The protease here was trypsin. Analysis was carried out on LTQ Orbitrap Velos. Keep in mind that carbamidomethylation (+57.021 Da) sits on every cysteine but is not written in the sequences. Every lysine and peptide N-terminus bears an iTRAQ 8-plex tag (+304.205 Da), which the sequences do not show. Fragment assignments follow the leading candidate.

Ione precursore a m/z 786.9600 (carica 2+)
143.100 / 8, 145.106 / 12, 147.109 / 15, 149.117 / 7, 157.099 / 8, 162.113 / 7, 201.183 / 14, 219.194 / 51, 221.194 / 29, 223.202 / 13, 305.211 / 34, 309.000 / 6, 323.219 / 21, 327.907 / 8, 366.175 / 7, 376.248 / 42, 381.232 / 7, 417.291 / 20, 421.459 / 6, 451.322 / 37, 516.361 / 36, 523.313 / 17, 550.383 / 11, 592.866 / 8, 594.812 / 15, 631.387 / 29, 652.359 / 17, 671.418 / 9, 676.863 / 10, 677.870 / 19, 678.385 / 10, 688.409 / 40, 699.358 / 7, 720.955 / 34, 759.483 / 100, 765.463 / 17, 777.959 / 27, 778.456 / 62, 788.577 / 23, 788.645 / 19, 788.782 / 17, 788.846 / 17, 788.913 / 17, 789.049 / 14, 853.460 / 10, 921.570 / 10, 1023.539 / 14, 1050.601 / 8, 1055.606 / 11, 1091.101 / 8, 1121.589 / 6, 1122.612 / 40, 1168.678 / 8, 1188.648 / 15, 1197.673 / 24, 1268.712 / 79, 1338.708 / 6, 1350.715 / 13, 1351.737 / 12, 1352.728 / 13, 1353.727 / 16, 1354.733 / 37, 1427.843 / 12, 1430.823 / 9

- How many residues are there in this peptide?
  Length: 9 residues.

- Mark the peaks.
  451.322 y1 +K | 550.383 y2 +V | 921.570 y6 | 1050.601 y7 +E | 1197.673 y8 +F | 376.248 b1 +A | 523.313 b2 +F | 652.359 b3 +E | 1023.539 b7 | 1122.612 b8 +V | 777.959 parent-H2O²⁺ | 778.456 parent-NH3²⁺ | 305.211 tag ion

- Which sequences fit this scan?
  1. AFESNGLVK (98%)

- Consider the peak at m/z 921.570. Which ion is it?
  m/z 921.570 corresponds to y6, i.e. the last 6 residues (SNGLVK), charge 1+.

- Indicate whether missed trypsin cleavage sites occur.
  Missed sites: 0.

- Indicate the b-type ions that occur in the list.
  b1, b2, b3, b7 and b8.